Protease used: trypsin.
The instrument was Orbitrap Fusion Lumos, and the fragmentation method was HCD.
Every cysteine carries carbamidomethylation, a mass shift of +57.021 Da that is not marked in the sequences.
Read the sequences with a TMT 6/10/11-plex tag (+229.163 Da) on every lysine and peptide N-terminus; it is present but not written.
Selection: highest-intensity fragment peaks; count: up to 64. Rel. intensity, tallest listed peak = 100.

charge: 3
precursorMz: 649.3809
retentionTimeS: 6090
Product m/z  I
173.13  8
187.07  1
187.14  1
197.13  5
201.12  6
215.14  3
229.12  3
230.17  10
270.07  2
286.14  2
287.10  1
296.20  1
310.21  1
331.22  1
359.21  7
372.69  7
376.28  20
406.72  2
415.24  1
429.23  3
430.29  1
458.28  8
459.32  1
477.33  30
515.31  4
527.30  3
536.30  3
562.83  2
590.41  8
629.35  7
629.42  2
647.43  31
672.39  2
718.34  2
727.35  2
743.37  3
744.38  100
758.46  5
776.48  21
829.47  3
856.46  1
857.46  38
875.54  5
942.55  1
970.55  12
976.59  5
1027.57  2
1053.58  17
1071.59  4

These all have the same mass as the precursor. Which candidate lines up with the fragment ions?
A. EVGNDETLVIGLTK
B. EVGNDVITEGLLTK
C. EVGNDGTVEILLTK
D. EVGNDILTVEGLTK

It is D, EVGNDILTVEGLTK. b and y ion matches: 10 for A, 8 for B, 8 for C and 15 for D.

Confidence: 99%
Labelled peaks:
173.13,int(TV-CO)
187.07,int(EG)
187.14,int(LT-CO)
197.13,int(LT-H2O)
201.12,int(TV)
215.14,int(LT)
229.12,int(DI)
230.17,tag ion
286.14,int(VEG)
287.10,int(GND)
331.22,a1
359.21,b1
376.28,y1
430.29,a2
458.28,b2
459.32,y2-H2O
477.33,y2
515.31,b3
590.41,y3
629.35,b4
629.42,y4-H2O
647.43,y4
727.35,b5-NH3
744.38,b5
758.46,y5-H2O
776.48,y5
829.47,a6
857.46,b6
875.54,y6
942.55,a7
970.55,b7
976.59,y7
1053.58,b8-H2O
1071.59,b8